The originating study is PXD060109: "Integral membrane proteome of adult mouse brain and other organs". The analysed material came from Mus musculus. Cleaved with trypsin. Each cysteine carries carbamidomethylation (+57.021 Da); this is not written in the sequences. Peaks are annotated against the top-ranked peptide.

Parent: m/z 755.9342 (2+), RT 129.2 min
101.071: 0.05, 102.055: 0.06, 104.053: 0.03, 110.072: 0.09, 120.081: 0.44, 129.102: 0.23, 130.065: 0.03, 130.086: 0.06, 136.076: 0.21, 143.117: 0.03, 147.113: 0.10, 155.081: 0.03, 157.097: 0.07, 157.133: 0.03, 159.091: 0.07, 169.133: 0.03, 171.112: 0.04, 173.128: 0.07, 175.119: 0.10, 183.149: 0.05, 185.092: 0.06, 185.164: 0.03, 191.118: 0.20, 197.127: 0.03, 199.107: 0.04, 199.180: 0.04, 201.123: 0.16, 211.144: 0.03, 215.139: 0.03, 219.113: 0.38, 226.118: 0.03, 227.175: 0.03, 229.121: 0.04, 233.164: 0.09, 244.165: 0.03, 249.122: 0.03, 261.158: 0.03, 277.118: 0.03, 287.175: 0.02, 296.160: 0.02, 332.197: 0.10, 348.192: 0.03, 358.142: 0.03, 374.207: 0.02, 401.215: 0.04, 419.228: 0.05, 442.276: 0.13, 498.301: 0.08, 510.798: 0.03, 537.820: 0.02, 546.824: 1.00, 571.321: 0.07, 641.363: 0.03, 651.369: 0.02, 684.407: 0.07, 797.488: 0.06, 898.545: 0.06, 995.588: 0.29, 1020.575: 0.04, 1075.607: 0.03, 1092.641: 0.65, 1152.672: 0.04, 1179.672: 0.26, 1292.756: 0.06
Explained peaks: {"102.055": "immonium E", "120.081": "immonium F", "155.081": "internal GP", "157.097": "internal SP-CO", "171.112": "internal PT-CO", "173.128": "internal LS-CO", "175.119": "y(1)", "183.149": "internal PL-CO", "185.092": "internal SP", "191.118": "a(2)", "197.127": "internal TL-H2O", "199.107": "internal PT", "199.180": "internal LL-CO", "201.123": "internal LS", "211.144": "internal PL", "215.139": "internal TL", "219.113": "b(2)", "227.175": "internal LL", "233.164": "internal FL-CO", "261.158": "internal FL", "296.160": "internal PPT", "332.197": "b(3)", "348.192": "internal FLS", "401.215": "b(4)-H2O", "419.228": "b(4)", "442.276": "y(4)", "498.301": "y(9)++", "537.820": "y(10)-H2O++", "546.824": "y(10)++", "571.321": "y(5)", "651.369": "internal PPTLLE", "684.407": "y(6)", "797.488": "y(7)", "995.588": "y(9)", "1075.607": "y(10)-NH3", "1092.641": "y(10)", "1179.672": "y(11)", "1292.756": "y(12)"}
Top hit: AFLSPPTLLEGPLR, probability 0.99
Modified residues: none; Formula: C71H115N17O19; Monoisotopic mass: 1509.8555 Da; Error: -1.1 ppm; Intensity explained: 78%; Bonds covered: 9 of 13; Organism: Mus musculus; Measured neutral mass: 1509.854 Da